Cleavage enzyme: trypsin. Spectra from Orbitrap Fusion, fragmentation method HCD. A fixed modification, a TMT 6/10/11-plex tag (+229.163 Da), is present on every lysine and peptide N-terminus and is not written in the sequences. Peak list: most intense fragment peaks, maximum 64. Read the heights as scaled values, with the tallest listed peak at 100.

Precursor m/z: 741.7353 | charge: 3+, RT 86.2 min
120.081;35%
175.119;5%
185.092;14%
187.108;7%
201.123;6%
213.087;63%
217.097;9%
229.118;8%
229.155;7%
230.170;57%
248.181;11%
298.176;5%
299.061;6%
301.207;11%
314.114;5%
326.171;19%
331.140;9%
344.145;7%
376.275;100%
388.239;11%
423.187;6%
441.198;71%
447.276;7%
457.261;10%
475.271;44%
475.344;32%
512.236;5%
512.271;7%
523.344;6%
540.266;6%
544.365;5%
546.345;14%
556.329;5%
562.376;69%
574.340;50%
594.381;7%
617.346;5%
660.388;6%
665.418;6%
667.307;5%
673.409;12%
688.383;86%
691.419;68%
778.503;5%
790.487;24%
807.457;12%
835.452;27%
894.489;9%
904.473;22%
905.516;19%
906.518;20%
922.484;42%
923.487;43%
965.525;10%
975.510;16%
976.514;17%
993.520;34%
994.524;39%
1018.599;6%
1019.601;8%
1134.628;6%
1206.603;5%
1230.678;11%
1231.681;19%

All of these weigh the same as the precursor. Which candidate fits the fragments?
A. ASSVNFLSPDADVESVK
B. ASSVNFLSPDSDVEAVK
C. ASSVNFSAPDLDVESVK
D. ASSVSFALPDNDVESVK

C - ASSVNFSAPDLDVESVK.

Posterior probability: 99%
Assignments:
376.28,y1 +K
475.34,y2 +V
562.38,y3 +S
691.42,y4 +E
790.49,y5 +V
905.52,y6 +D
1018.60,y7 +L
1230.68,y9 +PD
301.21,b1 +A
388.24,b2 +S
475.27,b3 +S
574.34,b4 +V
688.38,b5 +N
835.45,b6 +F
922.48,b7 +S
993.52,b8 +A
544.37,y3-H2O
673.41,y4-H2O
457.26,b3-H2O
556.33,b4-H2O
904.47,b7-H2O
975.51,b8-H2O
447.28,a3
546.35,a4
660.39,a5
807.46,a6
894.49,a7
965.53,a8
185.09,internal-PD-CO
187.11,internal-SV
201.12,internal-DL-CO
213.09,internal-PD
229.12,internal-DL
326.17,internal-PDL
344.15,internal-DLD
441.20,internal-PDLD
540.27,internal-PDLDV
120.08,Imm-F
230.17,intact tag
906.52,y6 isotope
923.49,b7 isotope
976.51,b8-H2O isotope
994.52,b8 isotope
1019.60,y7 isotope